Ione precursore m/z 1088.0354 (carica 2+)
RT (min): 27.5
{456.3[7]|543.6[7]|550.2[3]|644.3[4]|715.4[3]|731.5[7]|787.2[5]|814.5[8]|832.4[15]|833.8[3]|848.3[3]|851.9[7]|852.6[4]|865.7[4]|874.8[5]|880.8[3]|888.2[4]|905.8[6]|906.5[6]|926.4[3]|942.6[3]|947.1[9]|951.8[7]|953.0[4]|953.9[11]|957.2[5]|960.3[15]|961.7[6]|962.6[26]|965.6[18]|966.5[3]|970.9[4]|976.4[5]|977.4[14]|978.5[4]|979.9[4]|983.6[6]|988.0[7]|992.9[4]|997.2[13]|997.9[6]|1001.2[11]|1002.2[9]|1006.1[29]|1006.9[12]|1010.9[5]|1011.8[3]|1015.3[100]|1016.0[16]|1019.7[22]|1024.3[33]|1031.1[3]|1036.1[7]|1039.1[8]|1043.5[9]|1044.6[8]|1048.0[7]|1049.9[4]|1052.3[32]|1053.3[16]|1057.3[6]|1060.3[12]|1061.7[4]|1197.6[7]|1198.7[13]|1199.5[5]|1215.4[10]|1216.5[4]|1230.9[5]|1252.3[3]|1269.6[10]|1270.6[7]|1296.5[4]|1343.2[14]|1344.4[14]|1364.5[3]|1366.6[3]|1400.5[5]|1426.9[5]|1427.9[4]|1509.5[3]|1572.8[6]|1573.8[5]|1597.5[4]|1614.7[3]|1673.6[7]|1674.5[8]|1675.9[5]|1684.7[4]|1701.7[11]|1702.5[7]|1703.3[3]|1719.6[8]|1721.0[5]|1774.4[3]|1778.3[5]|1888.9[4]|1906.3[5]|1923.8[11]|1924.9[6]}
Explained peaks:
* 456.3 = y4+
* 644.3 = y6+
* 731.5 = y7+
* 814.5 = y8-H2O+
* 832.4 = y8+
* 888.2 = b7-H2O+
* 942.6 = y9-H2O+
* 960.3 = b8-NH3+ or y9+
* 962.6 = y17++
* 965.6 = b17++
* 977.4 = b8+
* 978.5 = b8+ M+1
* 1015.3 = b18++
* 1019.7 = y18++
* 1060.3 = b9-H2O+
* 1198.7 = y11+
* 1215.4 = b10+
* 1216.5 = b10+ M+1
* 1269.6 = y12+
* 1270.6 = y12+ M+1
* 1572.8 = y14+
* 1573.8 = y14+ M+1
* 1614.7 = b14-H2O+
* 1701.7 = b15-H2O+
* 1719.6 = b15+
* 1923.8 = y17+
* 1924.9 = y17+ M+1
Top hit: HNSYTC[Propionamide]EATHKTSTSPIVK (0.75)

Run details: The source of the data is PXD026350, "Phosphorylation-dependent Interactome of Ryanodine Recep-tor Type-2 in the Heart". Sample species: Mus musculus. The sample: material: heart ventricle lysate. Enzymatic digestion was performed using trypsin. Run on LTQ Orbitrap Discovery, fragmented with CID. Expect fragment mass errors of up to 0.5 m/z.